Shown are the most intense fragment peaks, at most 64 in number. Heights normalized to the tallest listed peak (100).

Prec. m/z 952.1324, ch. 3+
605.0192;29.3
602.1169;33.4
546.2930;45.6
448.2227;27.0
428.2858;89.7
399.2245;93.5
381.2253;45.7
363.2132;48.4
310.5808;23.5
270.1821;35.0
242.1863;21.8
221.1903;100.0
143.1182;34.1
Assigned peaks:
m/z 428.2858: y4
m/z 270.1821: b2
m/z 399.2245: b3
m/z 546.2930: b4
m/z 143.1182: a1
m/z 242.1863: a2
Suggested sequence: (cam)-IVEFLQSFDEITAM(ox)TGDGVNDAPALK 40%
Neutral mass: 2853.375 Da

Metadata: Sample source (organism): Mus musculus. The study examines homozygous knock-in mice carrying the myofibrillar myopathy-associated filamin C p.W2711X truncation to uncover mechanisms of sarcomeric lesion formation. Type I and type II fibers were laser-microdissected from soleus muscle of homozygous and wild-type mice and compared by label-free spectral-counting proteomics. Sample details: material: soleus muscle fiber sarcoplasm, laser-microdissected; extract: tryptic digest. The proteins were cleaved with trypsin. Source instrument: Q Exactive.